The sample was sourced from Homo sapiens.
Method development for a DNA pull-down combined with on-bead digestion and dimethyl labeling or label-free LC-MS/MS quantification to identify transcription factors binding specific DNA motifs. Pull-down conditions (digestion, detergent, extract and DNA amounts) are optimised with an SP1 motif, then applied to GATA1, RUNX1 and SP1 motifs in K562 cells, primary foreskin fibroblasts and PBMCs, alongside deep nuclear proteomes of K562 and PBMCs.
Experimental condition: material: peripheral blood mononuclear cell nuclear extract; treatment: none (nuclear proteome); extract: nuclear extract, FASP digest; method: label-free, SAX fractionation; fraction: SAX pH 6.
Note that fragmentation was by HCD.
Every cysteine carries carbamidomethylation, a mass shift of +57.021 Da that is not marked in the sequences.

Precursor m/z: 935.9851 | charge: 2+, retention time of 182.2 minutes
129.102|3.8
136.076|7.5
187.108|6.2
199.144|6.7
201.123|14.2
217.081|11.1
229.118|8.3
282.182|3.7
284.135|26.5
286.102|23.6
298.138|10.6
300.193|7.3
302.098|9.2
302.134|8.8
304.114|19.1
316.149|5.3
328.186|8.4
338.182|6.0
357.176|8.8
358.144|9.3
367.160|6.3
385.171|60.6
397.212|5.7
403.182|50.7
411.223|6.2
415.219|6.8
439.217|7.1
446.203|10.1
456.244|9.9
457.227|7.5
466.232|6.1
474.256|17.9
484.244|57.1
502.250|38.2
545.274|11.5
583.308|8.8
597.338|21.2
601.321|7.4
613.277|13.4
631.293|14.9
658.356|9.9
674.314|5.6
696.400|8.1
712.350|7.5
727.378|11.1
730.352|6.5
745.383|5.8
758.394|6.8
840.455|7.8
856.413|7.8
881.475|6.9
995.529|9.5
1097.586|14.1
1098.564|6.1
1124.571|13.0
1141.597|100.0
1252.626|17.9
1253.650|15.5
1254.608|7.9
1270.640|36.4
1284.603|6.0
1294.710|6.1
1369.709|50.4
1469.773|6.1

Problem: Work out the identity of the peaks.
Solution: 1141.597 [y10], 385.171 [b4-H2O], 484.244 [y4], 403.182 [b4], 1369.709 [y12], 502.250 [b5], 1270.640 [y11], 284.135 [y2], 286.102 [int(SDT-H2O)], 597.338 [y5], 304.114 [int(SDT)], 474.256 [a5], 1252.626 [y11-H2O], 201.123 [int(TV)], 1124.571 [y10-NH3], 545.274 [int(PYNAV)], 217.081 [int(DT)], 298.138 [int(DTV-H2O)], 446.203 [int(PYNA)], 658.356 [int(PYNAVL)], 583.308 [b6-H2O], 302.134 [b3], 328.186 [int(VVE)], 229.118 [int(VE)], 696.400 [y6], 136.076 [imm. Y], 712.350 [b7-H2O], 601.321 [b6], 300.193 [int(TVV)], 881.475 [y8], 415.219 [int(DTVV)], 199.144 [int(VV)], 730.352 [b7], 187.108 [b2], 338.182 [int(SIH)], 397.212 [y3], 316.149 [int(DTV)], 282.182 [int(TVV-H2O)]

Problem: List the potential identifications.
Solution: VSDTVVEPYNAVLSIHQ
Confidence: 0.99
Competing matches: none in contention

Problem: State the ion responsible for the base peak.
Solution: The ion observed at m/z 1141.597 is y10. It represents the last 10 residues (PYNAVLSIHQ), charge 1+.